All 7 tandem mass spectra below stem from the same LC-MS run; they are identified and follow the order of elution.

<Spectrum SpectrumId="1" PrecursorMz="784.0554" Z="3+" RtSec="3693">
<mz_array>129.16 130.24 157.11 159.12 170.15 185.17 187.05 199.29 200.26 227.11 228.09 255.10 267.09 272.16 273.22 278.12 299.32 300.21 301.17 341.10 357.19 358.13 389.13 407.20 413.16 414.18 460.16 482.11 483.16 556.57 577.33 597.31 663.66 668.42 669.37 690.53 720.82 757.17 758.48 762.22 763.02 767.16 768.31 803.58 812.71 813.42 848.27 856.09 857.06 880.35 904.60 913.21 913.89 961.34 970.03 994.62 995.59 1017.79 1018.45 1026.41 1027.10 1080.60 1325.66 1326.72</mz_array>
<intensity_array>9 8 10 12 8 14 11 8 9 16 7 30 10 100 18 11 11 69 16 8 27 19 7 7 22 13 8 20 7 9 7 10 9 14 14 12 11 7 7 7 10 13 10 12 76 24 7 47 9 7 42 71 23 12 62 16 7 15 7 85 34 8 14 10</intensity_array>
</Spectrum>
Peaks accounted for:
y1-18 129.16
immonium W 159.12
a2 272.16
y2 278.12
b2 300.21
y3-18 389.13
y3 407.20
b3 413.16
y12^2 663.66
y13^2 720.82
y6-17 762.22
y15-18^2 803.58
y15^2 812.71
y16^2 856.09
y17^2 913.21
y19^2 1026.41
y12 1325.66
y12 M+1 1326.72
Putative peptide: WIILNSPSNPSGAAYTRDEMK - 90%
Modified residues: none
Matched intensity: 47%
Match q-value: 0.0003
Order not shown by the fragments: W1-I2, P7-S8, P10-D18, M20-K21

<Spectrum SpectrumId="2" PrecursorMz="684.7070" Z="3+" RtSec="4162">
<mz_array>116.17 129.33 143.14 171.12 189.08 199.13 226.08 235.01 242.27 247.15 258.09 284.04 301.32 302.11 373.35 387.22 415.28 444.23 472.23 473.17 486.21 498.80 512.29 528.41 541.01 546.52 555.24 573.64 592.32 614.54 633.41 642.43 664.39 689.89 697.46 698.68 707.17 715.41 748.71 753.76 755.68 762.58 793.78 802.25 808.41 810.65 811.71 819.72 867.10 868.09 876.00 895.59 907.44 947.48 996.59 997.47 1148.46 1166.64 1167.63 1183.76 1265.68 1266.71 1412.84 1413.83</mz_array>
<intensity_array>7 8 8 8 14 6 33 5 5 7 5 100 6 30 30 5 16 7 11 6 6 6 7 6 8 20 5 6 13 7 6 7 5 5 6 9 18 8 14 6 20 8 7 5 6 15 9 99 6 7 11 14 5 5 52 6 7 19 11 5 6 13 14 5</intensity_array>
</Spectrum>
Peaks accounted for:
b2-18 or y3^2 171.12
b2 189.08
y2 284.04
b3 302.11
b4 415.28
b9^2 472.23
y9^2 498.80
b5 512.29
y10-18^2 546.52
y10^2 555.24
y5 592.32
y12^2 633.41
y13^2 707.17
y15-18^2 810.65
y15^2 819.72
y16-18^2 867.10
y16^2 or b17-18^2 876.00
y8 895.59
y9 996.59
y9 M+1 997.47
y11 1166.64
y11 M+1 1167.63
y12 1265.68
y13 1412.84
y13 M+1 1413.83
Putative peptide: STILPQFVGITFGVHNGHK - 99%
Modified residues: none
Matched intensity: 61%
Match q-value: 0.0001
From protein: Small ribosomal subunit protein uS19 (rpsS, A9W4Q5)
Position in protein: 38-56
Order not shown by the fragments: S1-T2, F12-V14, H15-G17, H18-K19

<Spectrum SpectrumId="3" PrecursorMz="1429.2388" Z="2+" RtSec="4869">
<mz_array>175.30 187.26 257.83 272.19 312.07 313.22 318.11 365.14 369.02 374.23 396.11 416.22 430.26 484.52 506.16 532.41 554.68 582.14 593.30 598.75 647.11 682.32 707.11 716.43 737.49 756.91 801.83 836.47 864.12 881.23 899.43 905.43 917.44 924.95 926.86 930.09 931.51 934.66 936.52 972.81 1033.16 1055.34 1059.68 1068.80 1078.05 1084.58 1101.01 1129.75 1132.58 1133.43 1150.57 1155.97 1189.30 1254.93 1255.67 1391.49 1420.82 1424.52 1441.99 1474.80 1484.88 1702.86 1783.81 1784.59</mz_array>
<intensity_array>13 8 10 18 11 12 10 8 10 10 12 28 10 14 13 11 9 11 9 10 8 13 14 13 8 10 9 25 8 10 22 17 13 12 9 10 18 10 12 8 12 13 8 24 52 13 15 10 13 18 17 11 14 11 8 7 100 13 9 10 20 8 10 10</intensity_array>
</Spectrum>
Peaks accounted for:
y1 175.30
y4 416.22
a8 917.44
y13 1254.93
b13 1474.80
y15 1484.88
b15 1702.86
y18 1783.81
Putative peptide: EQIKNFGQEAEVTEVGQVLAVGDGIAR - 90%
Modified residues: none
Matched intensity: 13%
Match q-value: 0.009
From protein: ATP synthase subunit alpha (atpA, A9W2R3)
Position in protein: 14-40
Order not shown by the fragments: E1-E9, A10-V12, G16-D23, G24-A26

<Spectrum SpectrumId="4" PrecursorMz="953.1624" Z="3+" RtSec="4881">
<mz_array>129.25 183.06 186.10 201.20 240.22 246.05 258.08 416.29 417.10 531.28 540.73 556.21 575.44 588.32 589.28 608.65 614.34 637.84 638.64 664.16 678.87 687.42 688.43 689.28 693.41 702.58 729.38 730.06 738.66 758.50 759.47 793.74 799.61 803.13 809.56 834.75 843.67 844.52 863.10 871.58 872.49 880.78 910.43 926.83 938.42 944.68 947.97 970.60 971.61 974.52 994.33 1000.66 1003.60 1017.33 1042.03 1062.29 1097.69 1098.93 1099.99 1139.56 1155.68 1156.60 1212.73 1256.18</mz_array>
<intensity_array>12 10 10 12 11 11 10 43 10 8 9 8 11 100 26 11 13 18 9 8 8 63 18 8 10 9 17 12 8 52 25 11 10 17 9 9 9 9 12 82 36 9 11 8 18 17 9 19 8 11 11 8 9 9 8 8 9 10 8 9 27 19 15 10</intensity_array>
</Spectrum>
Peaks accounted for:
b2-18 240.22
y2 246.05
b2 258.08
y4 416.29
y4 M+1 417.10
y5 531.28
y6 588.32
y6 M+1 589.28
b11^2 637.84
y7 687.42
y7 M+1 688.43
y8 758.50
y8 M+1 759.47
y9 871.58
y9 M+1 872.49
b16^2 880.78
y26^3 910.43
b17^2 944.68
y10 970.60
y10 M+1 971.61
b18^2 994.33
y12 1155.68
y12 M+1 1156.60
b23-18^2 1212.73
Putative peptide: EQIKNFGQEAEVTEVGQVLAVGDGIAR - 90%
Modified residues: none
Matched intensity: 62%
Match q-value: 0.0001
From protein: ATP synthase subunit alpha (atpA, A9W2R3)
Position in protein: 14-40
Order not shown by the fragments: I3-E11, V12-V15, G24-I25, A26-R27

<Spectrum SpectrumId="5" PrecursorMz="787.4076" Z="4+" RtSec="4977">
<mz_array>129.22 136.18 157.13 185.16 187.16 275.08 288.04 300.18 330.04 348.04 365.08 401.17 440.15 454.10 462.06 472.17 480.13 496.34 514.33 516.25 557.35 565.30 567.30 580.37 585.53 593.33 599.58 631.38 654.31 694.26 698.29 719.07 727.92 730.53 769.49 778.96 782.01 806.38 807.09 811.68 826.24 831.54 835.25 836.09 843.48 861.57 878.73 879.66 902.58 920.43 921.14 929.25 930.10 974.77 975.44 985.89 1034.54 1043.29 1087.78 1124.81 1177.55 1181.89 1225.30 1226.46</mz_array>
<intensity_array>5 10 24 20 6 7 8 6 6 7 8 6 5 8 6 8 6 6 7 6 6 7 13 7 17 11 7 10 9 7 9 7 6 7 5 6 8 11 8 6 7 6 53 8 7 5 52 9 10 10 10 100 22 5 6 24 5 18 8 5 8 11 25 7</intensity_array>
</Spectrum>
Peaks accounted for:
immonium Y 136.18
a2 157.13
b2 185.16
y2 275.08
b5 472.17
y4 516.25
b6-18 567.30
y5 631.38
b7 698.29
y6 730.53
y14^2 806.38
y15^2 835.25
y7 843.48
y16^2 878.73
y17^2 929.25
y18^2 985.89
y19^2 1043.29
y9 1087.78
y20^2 1124.81
b12 1177.55
y22^2 1181.89
y23^2 1225.30
Putative peptide: ALADTIISGGYDITSGGTDNHLMLVDLQKK - 99%
Modified residues: none
Matched intensity: 58%
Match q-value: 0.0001
From protein: Serine hydroxymethyltransferase (glyA, A9VYW6)
Position in protein: 308-337
Order not shown by the fragments: A1-L2, A3-T5, G17-H21, L22-M23, L27-Q28

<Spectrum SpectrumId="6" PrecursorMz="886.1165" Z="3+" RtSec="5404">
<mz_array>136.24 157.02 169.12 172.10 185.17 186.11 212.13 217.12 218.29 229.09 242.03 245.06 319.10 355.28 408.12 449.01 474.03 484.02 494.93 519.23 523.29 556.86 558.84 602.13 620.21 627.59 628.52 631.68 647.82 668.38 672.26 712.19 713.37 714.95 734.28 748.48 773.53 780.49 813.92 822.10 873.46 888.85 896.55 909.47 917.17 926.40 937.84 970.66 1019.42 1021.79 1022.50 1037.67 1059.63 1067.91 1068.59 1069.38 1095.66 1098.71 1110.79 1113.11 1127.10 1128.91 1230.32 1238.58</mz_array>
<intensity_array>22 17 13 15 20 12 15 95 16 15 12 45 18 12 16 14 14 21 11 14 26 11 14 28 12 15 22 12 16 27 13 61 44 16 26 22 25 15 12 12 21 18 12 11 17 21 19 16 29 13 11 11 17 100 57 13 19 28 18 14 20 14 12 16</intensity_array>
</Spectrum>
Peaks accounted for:
a2 217.12
b2 245.06
y3 319.10
b3 408.12
b4 523.29
b5-18 602.13
b5 620.21
y19^3 712.19
y13^2 734.28
b14-18^2 813.92
b15^2 873.46
y17^2 970.66
y18^2 1019.42
y19^2 1067.91
b19^2 1113.11
y11 1238.58
Putative peptide: MLYDPPNFLVLDEPTNHLDIATK - 90%
Modified residues: none
Matched intensity: 39%
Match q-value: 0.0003
Order not shown by the fragments: M1-L2, N7-V10, L11-D12, E13-T15, N16-D19, A21-K23

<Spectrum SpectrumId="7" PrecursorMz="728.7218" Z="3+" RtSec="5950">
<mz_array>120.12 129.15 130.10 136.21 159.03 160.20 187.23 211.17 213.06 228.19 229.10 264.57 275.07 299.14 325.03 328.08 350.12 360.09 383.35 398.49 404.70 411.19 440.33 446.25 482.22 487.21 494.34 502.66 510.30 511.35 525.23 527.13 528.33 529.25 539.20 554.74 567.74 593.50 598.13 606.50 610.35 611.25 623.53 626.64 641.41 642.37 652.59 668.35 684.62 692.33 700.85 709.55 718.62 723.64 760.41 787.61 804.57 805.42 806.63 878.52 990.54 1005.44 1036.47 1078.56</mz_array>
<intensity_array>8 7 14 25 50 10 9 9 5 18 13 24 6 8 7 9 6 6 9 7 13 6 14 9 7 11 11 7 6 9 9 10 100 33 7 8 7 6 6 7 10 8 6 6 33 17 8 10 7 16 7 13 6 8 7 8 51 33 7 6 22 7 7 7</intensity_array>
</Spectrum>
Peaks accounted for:
immonium Y 136.21
immonium W 159.03
b2-17 211.17
b2 228.19
b3 299.14
y3 360.09
b5-17 494.34
b5 or y5-17 511.35
y5 528.33
y5 M+1 529.25
b11^2 554.74
b6 610.35
y6 641.41
y6 M+1 642.37
b7-17 692.33
b7 709.55
y7 804.57
y7 M+1 805.42
y8 990.54
Putative peptide: LNAPDVVVLDASWYLPAQGR - 99%
Modified residues: none
Matched intensity: 56%
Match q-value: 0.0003
From protein: 3-mercaptopyruvate sulfurtransferase (sseA, A0A2N9ARF7)
Position in protein: 16-35
Order not shown by the fragments: L1-N2, P4-V6, V8-A11, P16-A17, Q18-R20

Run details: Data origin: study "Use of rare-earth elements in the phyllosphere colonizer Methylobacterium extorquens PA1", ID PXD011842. Sample species: Methylorubrum extorquens PA1. Sample details: strain: PA1; material: bacterial cells. Protein digestion was performed with trypsin. Mass spectrometer: Orbitrap Fusion. Fragmentation method: HCD. Fragment tolerance: 0.5 m/z.